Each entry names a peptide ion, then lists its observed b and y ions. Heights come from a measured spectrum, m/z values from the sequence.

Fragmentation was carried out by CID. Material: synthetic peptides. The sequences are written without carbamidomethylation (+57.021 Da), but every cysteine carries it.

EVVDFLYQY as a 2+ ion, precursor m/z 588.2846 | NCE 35
1) 182.081/202 "y1+"
2) 229.118/20 "b2+"
3) 310.140/335 "y2+"
4) 328.187/44 "b3+"
5) 443.214/39 "b4+"
6) 473.203/1000 "y3+"
7) 586.287/1 "y4+"
8) 703.366/837 "b6+"
9) 733.356/88 "y5+"
10) 848.383/263 "y6+"
11) 866.429/319 "b7+"
12) 947.451/37 "y7+"
13) 994.488/662 "b8+"
14) 1046.519/2 "y8+"

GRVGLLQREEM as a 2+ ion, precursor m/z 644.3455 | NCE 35
1) 214.130/64 "b2+"
2) 242.156/14 "b5++"
3) 279.101/29 "y2+"
4) 313.198/34 "b3+"
5) 370.220/33 "b4+"
6) 403.197/9 "y6++"
7) 408.144/17 "y3+"
8) 440.777/291 "b8++"
9) 459.739/18 "y7++"
10) 483.304/143 "b5+"
11) 488.250/24 "y8++"
12) 505.299/392 "b9++"
13) 537.784/36 "y9++"
14) 564.245/113 "y4+"
15) 569.820/1000 "b10++"
16) 596.388/199 "b6+"
17) 615.835/39 "y10++"
18) 692.303/114 "y5+"
19) 724.446/224 "b7+"
20) 805.387/230 "y6+"
21) 880.548/20 "b8+"
22) 918.471/77 "y7+"
23) 975.493/284 "y8+"
24) 1009.590/7 "b9+"
25) 1074.561/283 "y9+"
26) 1138.633/3 "b10+"
27) 1230.662/1 "y10+"

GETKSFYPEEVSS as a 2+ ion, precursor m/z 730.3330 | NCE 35
1) 288.119/4 "b3+"
2) 292.150/12 "y3+"
3) 407.193/2 "b7++"
4) 416.214/8 "b4+"
5) 421.193/14 "y4+"
6) 503.246/18 "b5+"
7) 520.240/3 "b9++"
8) 550.235/9 "y5+"
9) 584.761/123 "b10++"
10) 634.296/266 "b11++"
11) 637.301/54 "y11++"
12) 647.288/889 "y6+"
13) 650.314/154 "b6+"
14) 677.812/285 "b12++"
15) 701.822/54 "y12++"
16) 810.352/188 "y7+"
17) 813.378/1000 "b7+"
18) 910.430/19 "b8+"
19) 957.420/18 "y8+"
20) 1039.473/47 "b9+"
21) 1044.452/33 "y9+"
22) 1168.516/129 "b10+"
23) 1172.547/10 "y10+"
24) 1267.584/178 "b11+"
25) 1273.595/6 "y11+"
26) 1354.616/1 "b12+"

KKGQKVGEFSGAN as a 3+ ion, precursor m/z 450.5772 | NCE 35
1) 129.102/3 "b2++"
2) 133.061/60 "y1+"
3) 204.098/14 "y2+"
4) 221.642/1 "b4++"
5) 257.197/3 "b2+"
6) 261.119/4 "y3+"
7) 285.690/10 "b5++"
8) 314.219/1 "b3+"
9) 335.224/9 "b6++"
10) 348.151/8 "y4+"
11) 363.735/9 "b7++"
12) 428.256/33 "b8++"
13) 442.277/15 "b4+"
14) 454.727/1 "y9++"
15) 495.220/21 "y5+"
16) 501.790/28 "b9++"
17) 518.757/1 "y10++"
18) 545.306/99 "b10++"
19) 547.267/4 "y11++"
20) 570.372/2 "b5+"
21) 573.817/105 "b11++"
22) 609.336/1000 "b12++"
23) 611.315/24 "y12++"
24) 624.262/1 "y6+"
25) 669.441/1 "b6+"
26) 681.284/3 "y7+"
27) 726.462/2 "b7+"
28) 780.352/3 "y8+"
29) 855.505/1 "b8+"
30) 1089.605/2 "b10+"

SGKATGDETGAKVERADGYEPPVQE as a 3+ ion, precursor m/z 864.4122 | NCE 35
1) 273.156/5 "b3+"
2) 276.119/24 "y2+"
3) 309.148/1 "b7++"
4) 344.193/16 "b4+"
5) 373.669/3 "b8++"
6) 375.187/3 "y3+"
7) 424.193/4 "b9++"
8) 445.241/13 "b5+"
9) 472.240/41 "y4+"
10) 488.223/1 "b11++"
11) 502.262/5 "b6+"
12) 552.270/40 "b12++"
13) 569.293/528 "y5+"
14) 617.289/51 "b7+"
15) 666.326/16 "b14++"
16) 695.318/6 "y12++"
17) 698.336/11 "y6+"
18) 744.376/34 "b15++"
19) 744.852/19 "y13++"
20) 746.332/30 "b8+"
21) 779.895/110 "b16++"
22) 808.899/55 "y14++"
23) 837.408/308 "b17++"
24) 844.418/30 "y15++"
25) 847.379/90 "b9+"
26) 872.929/1 "y16++"
27) 904.401/7 "b10+"
28) 918.420/56 "y8+"
29) 923.453/30 "y17++"
30) 947.451/109 "b19++"
31) 975.438/20 "b11+"
32) 987.974/79 "y18++"
33) 1011.972/752 "b20++"
34) 1033.447/18 "y9+"
35) 1060.498/107 "b21++"
36) 1073.998/67 "y20++"
37) 1104.484/22 "y10+"
38) 1109.025/37 "b22++"
39) 1124.522/141 "y21++"
40) 1158.559/1000 "b23++"
41) 1160.040/266 "y22++"
42) 1202.601/4 "b13+"
43) 1222.588/89 "b24++"
44) 1224.088/25 "y23++"
45) 1260.585/8 "y11+"
46) 1331.644/6 "b14+"
47) 1389.628/7 "y12+"
48) 1488.697/5 "y13+"
49) 1558.782/3 "b16+"
50) 1616.792/1 "y14+"
51) 1673.809/4 "b17+"
52) 1845.898/1 "y17+"

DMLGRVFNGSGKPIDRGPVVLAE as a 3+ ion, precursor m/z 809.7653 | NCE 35
1) 247.075/9 "b2+"
2) 287.144/1 "b5++"
3) 332.182/12 "y3+"
4) 360.159/6 "b3+"
5) 410.213/5 "b7++"
6) 417.180/3 "b4+"
7) 431.250/10 "y4+"
8) 467.234/7 "b8++"
9) 478.264/6 "y9++"
10) 495.745/15 "b9++"
11) 530.318/9 "y5+"
12) 539.261/16 "b10++"
13) 567.772/11 "b11++"
14) 573.281/33 "b5+"
15) 583.332/20 "y11++"
16) 627.371/11 "y6+"
17) 631.819/28 "b12++"
18) 647.380/20 "y12++"
19) 672.350/44 "b6+"
20) 680.346/70 "b13++"
21) 684.393/26 "y7+"
22) 719.407/43 "y14++"
23) 747.917/1000 "y15++"
24) 794.401/115 "b15++"
25) 819.418/57 "b7+"
26) 840.494/63 "y8+"
27) 872.452/64 "b16++"
28) 878.473/11 "y17++"
29) 900.962/19 "b17++"
30) 933.461/70 "b8+"
31) 949.489/18 "b18++"
32) 955.521/40 "y9+"
33) 990.483/73 "b9+"
34) 999.023/132 "b19++"
35) 1034.568/80 "y20++"
36) 1048.557/318 "b20++"
37) 1068.605/26 "y10+"
38) 1077.515/111 "b10+"
39) 1091.111/30 "y21++"
40) 1105.099/223 "b21++"
41) 1134.536/116 "b11+"
42) 1140.618/115 "b22++"
43) 1156.631/5 "y22++"
44) 1165.658/400 "y11+"
45) 1262.631/53 "b12+"
46) 1293.753/4 "y12+"
47) 1350.774/4 "y13+"
48) 1359.684/5 "b13+"
49) 1437.806/1 "y14+"
50) 1472.768/2 "b14+"
51) 1494.828/1 "y15+"
52) 1587.795/9 "b15+"
53) 1608.870/1 "y16+"

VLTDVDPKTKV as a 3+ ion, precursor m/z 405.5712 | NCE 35
1) 118.086/1 "y1+"
2) 213.160/165 "b2+"
3) 238.166/1 "y4++"
4) 246.181/2 "y2+"
5) 286.692/1000 "y5++"
6) 314.207/12 "b3+"
7) 344.205/3 "y6++"
8) 347.229/14 "y3+"
9) 393.740/84 "y7++"
10) 429.234/16 "b4+"
11) 451.253/59 "y8++"
12) 475.324/7 "y4+"
13) 485.266/1 "b9++"
14) 501.777/543 "y9++"
15) 528.303/8 "b5+"
16) 549.314/33 "b10++"
17) 558.319/201 "y10++"
18) 572.377/25 "y5+"
19) 643.330/120 "b6+"
20) 687.404/6 "y6+"
21) 740.383/1 "b7+"
22) 786.472/5 "y7+"
23) 868.477/1 "b8+"
24) 901.499/1 "y8+"
25) 969.525/1 "b9+"
26) 1002.547/1 "y9+"

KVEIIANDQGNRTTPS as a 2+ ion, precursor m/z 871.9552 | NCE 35
1) 304.150/9 "y3+"
2) 357.213/26 "b3+"
3) 405.198/1 "y4+"
4) 442.248/19 "b8++"
5) 470.297/53 "b4+"
6) 506.277/2 "b9++"
7) 534.788/5 "b10++"
8) 561.299/36 "y5+"
9) 583.381/104 "b5+"
10) 591.809/7 "b11++"
11) 637.310/12 "y12++"
12) 654.419/91 "b6+"
13) 669.860/66 "b12++"
14) 675.342/34 "y6+"
15) 720.384/73 "b13++"
16) 732.363/114 "y7+"
17) 758.374/7 "y14++"
18) 768.461/36 "b7+"
19) 770.908/1000 "b14++"
20) 807.908/7 "y15++"
21) 819.434/48 "b15++"
22) 860.422/115 "y8+"
23) 883.488/164 "b8+"
24) 975.449/107 "y9+"
25) 1011.547/51 "b9+"
26) 1068.568/14 "b10+"
27) 1089.492/238 "y10+"
28) 1160.529/462 "y11+"
29) 1182.611/30 "b11+"
30) 1273.613/215 "y12+"
31) 1338.712/24 "b12+"
32) 1386.697/78 "y13+"
33) 1439.760/28 "b13+"
34) 1515.740/72 "y14+"
35) 1540.808/60 "b14+"
36) 1614.808/24 "y15+"

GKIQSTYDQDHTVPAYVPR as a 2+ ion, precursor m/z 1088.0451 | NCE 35
1) 371.240/23 "y3+"
2) 427.266/5 "b4+"
3) 511.251/1 "b9++"
4) 514.298/6 "b5+"
5) 520.288/1 "y9++"
6) 534.303/27 "y4+"
7) 605.341/18 "y5+"
8) 615.346/8 "b6+"
9) 637.294/1 "b11++"
10) 641.831/3 "y11++"
11) 687.818/1 "b12++"
12) 699.344/2 "y12++"
13) 702.393/1000 "y6+"
14) 737.352/1 "b13++"
15) 778.409/15 "b7+"
16) 780.876/6 "y13++"
17) 801.462/166 "y7+"
18) 821.397/4 "b15++"
19) 831.400/6 "y14++"
20) 874.916/40 "y15++"
21) 893.436/153 "b8+"
22) 902.509/130 "y8+"
23) 938.945/25 "y16++"
24) 952.463/10 "b17++"
25) 995.487/96 "y17++"
26) 1000.989/4 "b18++"
27) 1021.495/59 "b9+"
28) 1039.568/375 "y9+"
29) 1059.534/6 "y18++"
30) 1136.522/183 "b10+"
31) 1154.595/77 "y10+"
32) 1273.581/79 "b11+"
33) 1282.654/226 "y11+"
34) 1374.628/98 "b12+"
35) 1397.681/104 "y12+"
36) 1473.697/563 "b13+"
37) 1560.744/74 "y13+"
38) 1570.750/10 "b14+"
39) 1641.787/19 "b15+"
40) 1661.792/41 "y14+"
41) 1748.824/67 "y15+"
42) 1804.850/46 "b16+"
43) 1876.882/12 "y16+"
44) 1903.918/73 "b17+"
45) 1989.966/2 "y17+"